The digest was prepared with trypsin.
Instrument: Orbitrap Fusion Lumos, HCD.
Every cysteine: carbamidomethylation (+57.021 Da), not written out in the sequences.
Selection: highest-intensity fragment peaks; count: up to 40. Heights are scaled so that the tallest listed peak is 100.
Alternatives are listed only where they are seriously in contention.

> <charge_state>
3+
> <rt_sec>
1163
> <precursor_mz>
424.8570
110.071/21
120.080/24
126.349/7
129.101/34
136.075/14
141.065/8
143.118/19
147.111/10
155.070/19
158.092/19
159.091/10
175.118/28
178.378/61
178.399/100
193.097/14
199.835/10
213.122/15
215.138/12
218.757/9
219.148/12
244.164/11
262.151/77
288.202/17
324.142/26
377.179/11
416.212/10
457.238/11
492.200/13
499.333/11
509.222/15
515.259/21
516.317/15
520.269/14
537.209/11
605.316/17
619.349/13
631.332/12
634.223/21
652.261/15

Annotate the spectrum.
immonium H = 110.071; y(1)-NH3 = 158.092; immonium W = 159.091; y(1) = 175.118; y(2) = 262.151; b(2) = 324.142; y(3) = 377.179; b(4)-NH3 = 492.200; b(4) = 509.222; y(4) = 537.209; y(5)-NH3 = 634.223

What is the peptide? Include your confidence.
WHQGLNCDSR (99%)

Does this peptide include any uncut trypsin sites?
No missed cleavages.

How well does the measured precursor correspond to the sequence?
By calculation the m/z is 424.8561, which means an error of +2.1 ppm.

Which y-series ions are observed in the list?
y1, y2, y3 and y4.

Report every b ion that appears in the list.
b2 and b4.